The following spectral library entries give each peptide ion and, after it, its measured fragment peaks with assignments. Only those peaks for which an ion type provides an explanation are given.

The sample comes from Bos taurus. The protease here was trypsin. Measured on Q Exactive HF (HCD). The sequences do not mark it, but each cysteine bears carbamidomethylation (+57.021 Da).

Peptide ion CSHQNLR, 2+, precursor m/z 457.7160
110.071 62 imm. H
112.087 5 imm. R-NH3
133.043 16 a1
158.092 9 y1-NH3
175.119 51 y1
197.104 3 int(SH-CO)
220.075 22 a2
225.100 10 int(SH)
248.072 5 b2
266.127 9 int(HQ)
271.178 4 y2-NH3
288.203 9 y2
334.185 80 y5++
367.116 11 b3-H2O
369.188 4 y6-NH3++
377.701 29 y6++
385.128 9 b3
385.218 5 y3-NH3
402.244 33 y3
448.708 16 parent-H2O++
449.205 34 parent-NH3++
493.254 4 int(HQNL)
512.295 10 y4-H2O
513.190 5 b4
513.276 19 y4-NH3
530.302 100 y4
627.231 6 b5
650.336 6 y5-NH3
667.361 60 y5
736.383 6 y6-H2O
754.396 26 y6
Conf.: firm, 99%